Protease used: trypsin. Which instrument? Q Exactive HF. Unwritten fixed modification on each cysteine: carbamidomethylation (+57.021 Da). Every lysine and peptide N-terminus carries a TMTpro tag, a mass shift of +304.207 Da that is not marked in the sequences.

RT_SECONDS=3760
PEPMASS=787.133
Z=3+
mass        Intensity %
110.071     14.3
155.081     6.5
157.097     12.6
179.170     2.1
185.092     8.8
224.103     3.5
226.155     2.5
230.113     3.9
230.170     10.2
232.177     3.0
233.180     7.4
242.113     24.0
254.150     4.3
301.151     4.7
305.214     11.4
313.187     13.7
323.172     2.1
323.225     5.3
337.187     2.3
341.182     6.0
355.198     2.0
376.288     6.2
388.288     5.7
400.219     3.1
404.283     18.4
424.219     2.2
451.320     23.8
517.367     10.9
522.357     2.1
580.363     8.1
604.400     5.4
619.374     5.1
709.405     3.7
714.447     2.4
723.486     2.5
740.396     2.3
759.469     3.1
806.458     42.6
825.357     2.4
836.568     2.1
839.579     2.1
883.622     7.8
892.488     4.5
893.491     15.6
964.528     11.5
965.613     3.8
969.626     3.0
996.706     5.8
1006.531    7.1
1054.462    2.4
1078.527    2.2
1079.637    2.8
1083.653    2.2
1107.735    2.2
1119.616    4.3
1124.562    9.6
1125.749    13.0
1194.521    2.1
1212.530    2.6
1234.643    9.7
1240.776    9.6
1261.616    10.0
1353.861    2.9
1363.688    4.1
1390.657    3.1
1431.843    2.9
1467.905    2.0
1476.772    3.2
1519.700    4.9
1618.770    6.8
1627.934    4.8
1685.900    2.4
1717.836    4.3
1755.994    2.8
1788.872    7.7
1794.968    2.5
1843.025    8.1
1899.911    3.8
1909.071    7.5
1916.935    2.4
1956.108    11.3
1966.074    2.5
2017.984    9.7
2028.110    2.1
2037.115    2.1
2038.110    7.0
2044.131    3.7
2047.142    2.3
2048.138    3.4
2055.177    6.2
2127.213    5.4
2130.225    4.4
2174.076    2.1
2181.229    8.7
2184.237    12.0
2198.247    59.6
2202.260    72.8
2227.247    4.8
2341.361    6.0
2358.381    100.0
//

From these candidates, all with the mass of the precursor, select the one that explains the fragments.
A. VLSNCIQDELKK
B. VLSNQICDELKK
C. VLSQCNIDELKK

Answer: C
Compare the matched b and y ions: 16 for A, 16 for B and 21 for C.

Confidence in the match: 99%
Annotated peaks: 451.32 -> y1, 883.62 -> y2, 996.71 -> y3, 1125.75 -> y4, 1240.78 -> y5, 1353.86 -> y6, 1467.91 -> y7, 1627.93 -> y8, 1755.99 -> y9, 1843.03 -> y10, 1956.11 -> y11, 404.28 -> b1, 517.37 -> b2, 604.40 -> b3, 892.49 -> b5, 1006.53 -> b6, 1119.62 -> b7, 1234.64 -> b8, 1363.69 -> b9, 1476.77 -> b10, 1909.07 -> b11, 1107.74 -> y4-H2O, 714.45 -> b4-H2O, 376.29 -> a1, 305.21 -> cleaved tag